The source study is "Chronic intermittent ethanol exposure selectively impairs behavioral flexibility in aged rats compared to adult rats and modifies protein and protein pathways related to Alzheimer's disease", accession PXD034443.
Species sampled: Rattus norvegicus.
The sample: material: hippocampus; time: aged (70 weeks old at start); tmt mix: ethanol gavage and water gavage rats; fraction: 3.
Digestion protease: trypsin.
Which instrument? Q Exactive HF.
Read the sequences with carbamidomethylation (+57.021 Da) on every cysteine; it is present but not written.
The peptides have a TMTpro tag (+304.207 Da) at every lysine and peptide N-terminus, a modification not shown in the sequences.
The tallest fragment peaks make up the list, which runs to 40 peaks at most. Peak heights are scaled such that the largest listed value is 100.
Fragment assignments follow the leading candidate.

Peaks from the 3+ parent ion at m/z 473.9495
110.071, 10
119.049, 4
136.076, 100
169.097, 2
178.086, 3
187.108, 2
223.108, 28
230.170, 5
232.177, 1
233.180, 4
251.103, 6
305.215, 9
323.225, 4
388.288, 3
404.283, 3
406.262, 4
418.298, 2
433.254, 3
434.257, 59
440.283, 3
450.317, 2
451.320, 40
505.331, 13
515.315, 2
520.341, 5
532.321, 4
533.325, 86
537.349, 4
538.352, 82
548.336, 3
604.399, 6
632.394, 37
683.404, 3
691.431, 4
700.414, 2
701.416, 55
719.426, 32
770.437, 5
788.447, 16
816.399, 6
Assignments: 136.076: imm(Y); 169.097: internal VS-H2O; 187.108: internal VS; 223.108: internal SY-CO; 251.103: internal SY; 305.215: intact tag; 406.262: a1; 434.257: b1; 451.320: y1; 505.331: a2; 515.315: b2-H2O; 520.341: y2-H2O; 533.325: b2; 538.352: y2; 604.399: a3; 632.394: b3; 683.404: y3-H2O; 691.431: a4; 701.416: y3; 719.426: b4; 770.437: y4-H2O; 788.447: y4
Candidate: EVVSYSK (confidence 99%)
Modifications: only the fixed ones
Formula: C52[13C]14H108N10[15N]4O19
Theoretical neutral mass: 1418.8266 Da
Explained intensity: 90%
Backbone bonds with an ion: 6 of 6
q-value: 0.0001
Stretches of unproven order: none